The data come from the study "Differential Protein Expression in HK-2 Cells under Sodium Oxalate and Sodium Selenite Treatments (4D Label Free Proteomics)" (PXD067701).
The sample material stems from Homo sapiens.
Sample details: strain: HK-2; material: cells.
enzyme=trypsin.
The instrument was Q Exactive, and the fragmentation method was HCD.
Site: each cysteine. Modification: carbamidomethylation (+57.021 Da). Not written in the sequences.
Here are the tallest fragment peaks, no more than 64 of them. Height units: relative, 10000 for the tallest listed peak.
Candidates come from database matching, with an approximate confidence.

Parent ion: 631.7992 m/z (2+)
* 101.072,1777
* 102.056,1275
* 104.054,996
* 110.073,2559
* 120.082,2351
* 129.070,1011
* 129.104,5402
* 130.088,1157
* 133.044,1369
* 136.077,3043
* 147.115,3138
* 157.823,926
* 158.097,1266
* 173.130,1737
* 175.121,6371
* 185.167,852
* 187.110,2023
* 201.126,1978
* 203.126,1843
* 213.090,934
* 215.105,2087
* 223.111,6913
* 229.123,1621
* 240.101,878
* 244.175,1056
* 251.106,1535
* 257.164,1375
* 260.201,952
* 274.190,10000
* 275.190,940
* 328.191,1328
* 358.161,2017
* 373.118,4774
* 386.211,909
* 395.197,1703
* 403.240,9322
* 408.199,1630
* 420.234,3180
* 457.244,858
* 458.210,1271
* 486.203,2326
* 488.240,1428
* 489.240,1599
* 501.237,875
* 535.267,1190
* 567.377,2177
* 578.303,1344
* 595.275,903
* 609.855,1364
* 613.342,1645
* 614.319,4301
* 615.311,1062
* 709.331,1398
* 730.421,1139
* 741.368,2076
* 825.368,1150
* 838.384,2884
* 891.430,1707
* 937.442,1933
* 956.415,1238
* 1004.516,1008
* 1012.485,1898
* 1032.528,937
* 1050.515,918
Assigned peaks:
m/z 129.10: y1-H2O
m/z 130.09: y1-NH3
m/z 133.04: imm. C(cam)
m/z 136.08: imm. Y
m/z 147.12: y1
m/z 223.11: a2
m/z 251.11: b2
m/z 408.20: y3
m/z 578.30: y5
m/z 741.37: y6
m/z 1012.49: y9
Likeliest peptide: SYGDVYGICTK - moderate